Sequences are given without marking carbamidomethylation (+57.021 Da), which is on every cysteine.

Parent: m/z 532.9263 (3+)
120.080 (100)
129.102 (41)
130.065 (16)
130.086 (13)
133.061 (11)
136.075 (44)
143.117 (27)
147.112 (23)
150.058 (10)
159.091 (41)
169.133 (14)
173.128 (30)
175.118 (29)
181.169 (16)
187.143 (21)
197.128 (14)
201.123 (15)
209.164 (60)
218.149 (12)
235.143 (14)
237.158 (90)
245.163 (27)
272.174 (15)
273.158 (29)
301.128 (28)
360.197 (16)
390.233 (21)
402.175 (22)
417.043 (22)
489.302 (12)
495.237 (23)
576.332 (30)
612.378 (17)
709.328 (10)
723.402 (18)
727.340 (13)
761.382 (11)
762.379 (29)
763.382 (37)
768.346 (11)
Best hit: YHTPLDM(ox)FSVTAAK (confident)
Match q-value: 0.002
Protein's organism: Mus musculus
Order not shown by the fragments: Y1-H2, P4-D6, T11-A12
Marked peaks:
120.080 → imm(F)
129.102 → y(1)-H2O
130.086 → y(1)-NH3
136.075 → imm(Y)
147.112 → y(1)
201.123 → y(2)-NH3
218.149 → y(2)
301.128 → b(2)
390.233 → y(4)
402.175 → b(3)
489.302 → y(5)
576.332 → y(6)
709.328 → b(6)-H2O
723.402 → y(7)
727.340 → b(6)

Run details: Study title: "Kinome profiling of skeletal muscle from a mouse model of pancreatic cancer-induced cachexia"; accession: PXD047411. The sample material stems from Mus musculus. Recorded for this sample: strain: C57BL/6J; material: quadriceps muscle; extract: multiplexed kinase inhibitor bead enrichment. The protease used was trypsin. Mass spectrometer Q Exactive HF, fragmentation HCD.